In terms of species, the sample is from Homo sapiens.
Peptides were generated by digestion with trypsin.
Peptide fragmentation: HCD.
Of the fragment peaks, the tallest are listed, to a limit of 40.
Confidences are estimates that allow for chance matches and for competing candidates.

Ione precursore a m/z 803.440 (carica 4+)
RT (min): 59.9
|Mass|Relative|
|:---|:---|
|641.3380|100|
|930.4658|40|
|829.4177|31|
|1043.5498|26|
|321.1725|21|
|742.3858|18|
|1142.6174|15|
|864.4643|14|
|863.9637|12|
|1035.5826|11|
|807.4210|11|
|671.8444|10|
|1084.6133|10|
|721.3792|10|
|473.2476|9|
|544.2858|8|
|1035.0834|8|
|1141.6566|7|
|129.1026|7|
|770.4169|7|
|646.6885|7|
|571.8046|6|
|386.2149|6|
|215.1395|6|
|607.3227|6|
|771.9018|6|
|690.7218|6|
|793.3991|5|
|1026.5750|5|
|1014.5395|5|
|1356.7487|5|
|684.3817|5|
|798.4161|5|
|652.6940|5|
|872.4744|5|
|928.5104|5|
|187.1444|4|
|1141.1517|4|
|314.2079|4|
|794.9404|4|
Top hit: EARGKIDMLQAEVTALKTLVITSTPASPNR - 0.99
Mods: none; Share of listed intensity explained: 87%; Bonds covered: 20 of 29; Residues whose order the peaks leave open: E1-D7, M8-L9, P28-R30
Fragment annotation:
  386.2149 y3
  473.2476 y4
  544.2858 y5
  641.3380 y6
  321.1725 y6^2
  742.3858 y7
  829.4177 y8
  930.4658 y9
  1043.5498 y10
  1356.7487 y13
  770.4169 b7
  1014.5395 b9
  571.8046 b10^2
  607.3227 b11^2
  671.8444 b12^2
  721.3792 b13^2
  771.9018 b14^2
  807.4210 b15^2
  863.9637 b16^2
  652.6940 b18^3
  1035.0834 b19^2
  1084.6133 b20^2
  1141.1517 b21^2
  798.4161 b15-18^2
  187.1444 int TL-28
  215.1395 int TL
  314.2079 int TLV
  864.4643 b16^2+i
  1035.5826 b19^2+i
  1141.6566 b21^2+i